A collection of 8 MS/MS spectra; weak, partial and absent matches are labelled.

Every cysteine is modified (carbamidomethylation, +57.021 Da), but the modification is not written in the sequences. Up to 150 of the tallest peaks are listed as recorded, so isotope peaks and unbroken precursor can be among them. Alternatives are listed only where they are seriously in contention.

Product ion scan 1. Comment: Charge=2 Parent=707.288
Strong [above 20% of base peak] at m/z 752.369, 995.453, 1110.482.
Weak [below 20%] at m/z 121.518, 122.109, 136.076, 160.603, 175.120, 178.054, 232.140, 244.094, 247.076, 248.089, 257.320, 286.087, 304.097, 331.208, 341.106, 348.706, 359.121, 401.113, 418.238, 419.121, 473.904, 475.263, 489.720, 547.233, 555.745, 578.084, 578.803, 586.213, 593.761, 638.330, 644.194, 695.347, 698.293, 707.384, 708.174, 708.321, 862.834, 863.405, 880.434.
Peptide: unknown

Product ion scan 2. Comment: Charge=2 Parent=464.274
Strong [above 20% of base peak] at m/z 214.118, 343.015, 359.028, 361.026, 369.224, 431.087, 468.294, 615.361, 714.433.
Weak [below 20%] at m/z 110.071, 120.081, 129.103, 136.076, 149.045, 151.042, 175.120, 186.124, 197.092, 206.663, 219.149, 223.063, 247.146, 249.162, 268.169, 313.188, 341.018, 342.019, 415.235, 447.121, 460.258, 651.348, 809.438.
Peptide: VNVFVPPR (0.99)
Monoisotopic mass: 926.5338 Da; Intensity explained: 39%; Backbone bonds with an ion: 5 of 7
Annotation: 615.361 is y5, 214.118 is b2, 369.224 is y3, 714.433 is y6, 468.294 is y4, 120.081 is imm. F, 313.188 is b3, 186.124 is a2, 175.120 is y1, 197.092 is b2-NH3, 460.258 is b4

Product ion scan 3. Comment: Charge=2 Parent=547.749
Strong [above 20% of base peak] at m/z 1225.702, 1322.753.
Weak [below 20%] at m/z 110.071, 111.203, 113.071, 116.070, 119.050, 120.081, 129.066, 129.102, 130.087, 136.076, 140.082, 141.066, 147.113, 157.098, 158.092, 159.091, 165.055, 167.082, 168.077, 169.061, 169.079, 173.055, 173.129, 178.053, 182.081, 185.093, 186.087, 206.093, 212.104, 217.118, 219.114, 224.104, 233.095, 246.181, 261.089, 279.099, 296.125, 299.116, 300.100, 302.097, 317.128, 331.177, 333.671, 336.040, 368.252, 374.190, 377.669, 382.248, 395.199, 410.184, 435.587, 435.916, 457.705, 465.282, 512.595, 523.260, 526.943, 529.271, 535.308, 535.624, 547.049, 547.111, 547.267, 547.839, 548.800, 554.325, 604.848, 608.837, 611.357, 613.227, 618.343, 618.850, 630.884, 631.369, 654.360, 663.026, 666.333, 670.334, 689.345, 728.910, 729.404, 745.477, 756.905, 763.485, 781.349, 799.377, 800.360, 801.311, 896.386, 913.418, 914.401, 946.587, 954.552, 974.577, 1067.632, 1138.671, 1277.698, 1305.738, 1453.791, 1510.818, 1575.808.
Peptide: LSGHQFENY (0.65) / something unlisted (0.35)
Annotation: 136.076 is imm. Y, 182.081 is y1, 799.377 is b7, 279.099 is y2-NH3, 110.071 is imm. H, 120.081 is imm. F, 523.260 is b5, 296.125 is y2, 781.349 is b7-H2O, 896.386 is b8-NH3, 670.334 is b6, 395.199 is b4, 173.129 is a2, 913.418 is b8

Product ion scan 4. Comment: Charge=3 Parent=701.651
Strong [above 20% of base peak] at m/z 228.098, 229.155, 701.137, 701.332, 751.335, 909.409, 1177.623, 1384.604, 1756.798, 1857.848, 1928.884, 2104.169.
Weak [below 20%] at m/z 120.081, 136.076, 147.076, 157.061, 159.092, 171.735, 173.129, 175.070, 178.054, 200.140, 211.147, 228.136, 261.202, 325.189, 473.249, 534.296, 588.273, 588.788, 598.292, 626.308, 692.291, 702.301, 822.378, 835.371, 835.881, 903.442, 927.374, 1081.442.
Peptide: SSATSGDIWPGLSAYDNSPR, carrying a sodium ion in place of a proton (+21.982 Da) at an undetermined site (0.90)
From protein: Bcl-2-associated transcription factor 1 (BCLAF1, Q9NYF8)
Annotation: 1756.798 is y16, 1857.848 is y17, 1928.884 is y18, 909.409 is y8, 751.335 is y6, 228.098 is b3-H2O, 588.788 is y11²⁺, 1081.442 is b11, 159.092 is imm. W, 147.076 is a2, 157.061 is b2-H2O, 822.378 is y7, 927.374 is b9, 588.273 is y5, 473.249 is y4, 175.070 is b2, 136.076 is imm. Y

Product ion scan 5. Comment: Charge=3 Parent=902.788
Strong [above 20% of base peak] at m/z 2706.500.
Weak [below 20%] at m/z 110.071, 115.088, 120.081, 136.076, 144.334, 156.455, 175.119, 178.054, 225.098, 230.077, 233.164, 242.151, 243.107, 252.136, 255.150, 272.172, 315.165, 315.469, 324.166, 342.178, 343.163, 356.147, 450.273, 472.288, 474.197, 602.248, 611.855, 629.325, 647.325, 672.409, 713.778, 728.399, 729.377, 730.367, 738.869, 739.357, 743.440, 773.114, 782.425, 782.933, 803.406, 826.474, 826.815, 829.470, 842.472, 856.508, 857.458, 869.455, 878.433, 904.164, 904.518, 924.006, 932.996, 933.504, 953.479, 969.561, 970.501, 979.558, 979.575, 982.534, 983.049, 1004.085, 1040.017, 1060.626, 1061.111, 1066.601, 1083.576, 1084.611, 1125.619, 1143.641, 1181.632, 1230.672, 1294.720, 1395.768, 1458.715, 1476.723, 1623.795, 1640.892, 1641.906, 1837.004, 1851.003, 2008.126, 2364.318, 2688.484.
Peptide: E[Dehydrated]KPYFPIPEEYTFIQNVPLEDR (0.15) / EKPYFPIPEEYT[Dehydrated]FIQNVPLEDR (0.10) / EKPYFPIPE[Dehydrated]EYTFIQNVPLEDR (0.05) / EKPYFPIPEE[Dehydrated]YTFIQNVPLEDR (0.05) / something unlisted (0.65)
Same sequence; the site is what is uncertain.
Annotation under the best match: 629.325 is y5, 857.458 is b7, 970.501 is y8, 120.081 is imm. F, 175.119 is y1, 647.325 is b5, 315.165 is y5²⁺, 728.399 is y6, 953.479 is y8-NH3, 324.166 is b5²⁺, 1083.576 is b9, 136.076 is imm. Y, 1623.795 is b13, 803.406 is y13-H2O²⁺, 1230.672 is y10, 1476.723 is b12, 1458.715 is b12-H2O, 738.869 is b12²⁺

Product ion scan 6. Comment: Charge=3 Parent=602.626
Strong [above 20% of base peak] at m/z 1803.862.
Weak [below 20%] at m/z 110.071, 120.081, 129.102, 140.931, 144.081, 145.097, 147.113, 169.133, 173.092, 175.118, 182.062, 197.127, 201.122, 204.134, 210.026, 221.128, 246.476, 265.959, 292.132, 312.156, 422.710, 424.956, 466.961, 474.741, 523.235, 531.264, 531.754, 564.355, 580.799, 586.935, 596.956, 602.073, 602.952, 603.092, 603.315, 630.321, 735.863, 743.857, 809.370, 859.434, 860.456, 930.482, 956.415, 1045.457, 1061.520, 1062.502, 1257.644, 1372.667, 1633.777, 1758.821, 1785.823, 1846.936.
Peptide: ATFNDPVMAQQHYVGK (0.99)
Monoisotopic mass: 1804.8567 Da; Intensity explained: 33%; Backbone bonds with an ion: 10 of 15; From protein: Zinc finger protein 346 (ZNF346, Q9UL40)
Annotation: 1257.644 is y11, 120.081 is imm. F, 1372.667 is y12, 145.097 is a2, 743.857 is y13²⁺, 930.482 is y8, 1061.520 is y9, 1633.777 is y14, 531.264 is y9²⁺, 204.134 is y2, 173.092 is b2, 312.156 is internal DPV, 110.071 is imm. H, 129.102 is y1-H2O, 147.113 is y1, 859.434 is y7, 596.956 is p-NH3³⁺, 580.799 is y10²⁺

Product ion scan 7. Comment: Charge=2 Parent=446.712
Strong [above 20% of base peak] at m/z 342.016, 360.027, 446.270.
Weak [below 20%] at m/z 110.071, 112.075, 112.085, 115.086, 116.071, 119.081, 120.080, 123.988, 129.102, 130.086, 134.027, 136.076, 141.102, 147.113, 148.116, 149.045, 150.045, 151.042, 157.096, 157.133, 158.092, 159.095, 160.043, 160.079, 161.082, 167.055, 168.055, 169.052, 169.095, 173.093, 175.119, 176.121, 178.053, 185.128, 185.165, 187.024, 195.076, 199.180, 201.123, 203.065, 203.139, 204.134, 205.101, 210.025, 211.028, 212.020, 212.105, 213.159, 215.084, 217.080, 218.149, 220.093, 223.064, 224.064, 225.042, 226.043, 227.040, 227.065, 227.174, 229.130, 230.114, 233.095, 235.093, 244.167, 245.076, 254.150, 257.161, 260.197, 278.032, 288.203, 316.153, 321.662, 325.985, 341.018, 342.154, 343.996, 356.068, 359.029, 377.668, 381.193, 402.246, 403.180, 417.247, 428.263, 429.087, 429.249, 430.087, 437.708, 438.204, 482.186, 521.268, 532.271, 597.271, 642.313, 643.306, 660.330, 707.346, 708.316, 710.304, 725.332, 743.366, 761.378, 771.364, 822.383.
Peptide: MTQDELR (0.99)
Monoisotopic mass: 891.4120 Da; Intensity explained: 14%; Backbone bonds with an ion: 6 of 6; From protein: ELAV-like protein 1 (ELAVL1, Q15717)
Annotation: 660.330 is y5, 761.378 is y6, 175.119 is y1, 532.271 is y4, 205.101 is a2, 643.306 is y5-NH3, 233.095 is b2, 288.203 is y2, 417.247 is y3, 321.662 is y5-H2O²⁺, 381.193 is y6²⁺, 437.708 is p-H2O²⁺, 158.092 is y1-NH3, 743.366 is y6-H2O, 176.121 is y1 13C, 215.084 is b2-H2O, 112.085 is imm. R-NH3, 438.204 is p-NH3²⁺

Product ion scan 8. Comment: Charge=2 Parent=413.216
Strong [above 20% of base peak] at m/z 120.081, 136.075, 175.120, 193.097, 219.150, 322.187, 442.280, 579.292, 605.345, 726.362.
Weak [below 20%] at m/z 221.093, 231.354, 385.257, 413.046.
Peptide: GYYGPLR (0.99)
Monoisotopic mass: 824.4181 Da; Intensity explained: 45%; Backbone bonds with an ion: 4 of 6; From protein: Serine/arginine-rich splicing factor 3 (SRSF3, P84103)
Annotation: 136.075 is imm. Y, 193.097 is a2, 605.345 is y5, 442.280 is y4, 175.120 is y1, 385.257 is y3, 221.093 is b2

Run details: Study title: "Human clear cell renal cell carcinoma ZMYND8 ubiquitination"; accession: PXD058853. The sample comes from Homo sapiens. The study asks how the ubiquitin ligase adaptor SPOP modifies ZMYND8 in clear cell renal cell carcinoma and drives mTOR inhibitor resistance. For this dataset, tagged ZMYND8 was co-expressed with ubiquitin and SPOP in 293T cells and immunopurified (anti-HA or anti-Flag) to map ubiquitination sites. Protease used: trypsin. Acquired on LTQ Orbitrap Elite. Processing: isotope clusters collapsed and converted to charge 1; other peaks left as measured.